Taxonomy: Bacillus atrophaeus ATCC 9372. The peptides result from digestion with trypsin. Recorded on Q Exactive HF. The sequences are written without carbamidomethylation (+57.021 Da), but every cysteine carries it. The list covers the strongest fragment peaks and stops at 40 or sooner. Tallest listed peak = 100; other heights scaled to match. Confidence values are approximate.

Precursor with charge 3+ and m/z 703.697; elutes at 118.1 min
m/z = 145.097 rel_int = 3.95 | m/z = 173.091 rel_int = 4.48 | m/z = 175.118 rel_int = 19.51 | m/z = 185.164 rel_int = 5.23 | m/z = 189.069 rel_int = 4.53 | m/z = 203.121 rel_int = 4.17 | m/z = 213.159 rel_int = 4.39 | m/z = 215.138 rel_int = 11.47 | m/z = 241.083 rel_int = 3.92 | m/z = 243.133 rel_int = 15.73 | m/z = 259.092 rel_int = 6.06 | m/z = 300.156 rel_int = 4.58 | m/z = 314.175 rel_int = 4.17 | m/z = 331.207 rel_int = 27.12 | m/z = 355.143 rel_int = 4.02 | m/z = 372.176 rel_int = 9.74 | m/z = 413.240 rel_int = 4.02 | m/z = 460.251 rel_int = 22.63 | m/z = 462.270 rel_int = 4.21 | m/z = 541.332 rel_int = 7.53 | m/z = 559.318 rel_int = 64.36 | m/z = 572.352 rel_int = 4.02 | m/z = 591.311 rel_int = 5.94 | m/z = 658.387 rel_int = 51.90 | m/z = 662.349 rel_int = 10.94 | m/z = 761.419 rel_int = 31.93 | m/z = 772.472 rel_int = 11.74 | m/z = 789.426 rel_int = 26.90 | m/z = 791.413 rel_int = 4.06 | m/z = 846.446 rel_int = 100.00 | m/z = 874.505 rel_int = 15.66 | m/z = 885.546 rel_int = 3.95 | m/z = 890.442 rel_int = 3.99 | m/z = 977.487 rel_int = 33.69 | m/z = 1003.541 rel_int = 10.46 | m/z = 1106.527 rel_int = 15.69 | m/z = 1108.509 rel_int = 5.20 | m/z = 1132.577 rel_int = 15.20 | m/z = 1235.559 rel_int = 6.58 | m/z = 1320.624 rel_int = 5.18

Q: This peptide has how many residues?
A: Number of residues: 19.

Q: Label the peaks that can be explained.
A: 175.118 y1, 331.207 y3, 460.251 y4, 559.318 y5, 658.387 y6, 789.426 y7, 846.446 y8, 977.487 y9, 1106.527 y10, 462.270 b4, 591.311 b5, 662.349 b6, 761.419 b7, 874.505 b8, 1003.541 b9, 1132.577 b10, 185.164 internal VL-CO, 189.069 internal MG, 213.159 internal VL, 215.138 internal LE-CO, 241.083 internal EE-H2O, 243.133 internal LE, 259.092 internal EE, 300.156 internal EAV, 372.176 internal LEE, 413.240 internal LEAV

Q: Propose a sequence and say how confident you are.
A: GYKLEAVLEEMGMVVEGVR
Probability: 99%
Other possibilities: none

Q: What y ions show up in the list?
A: y1, y3, y4, y5, y6, y7, y8, y9 and y10.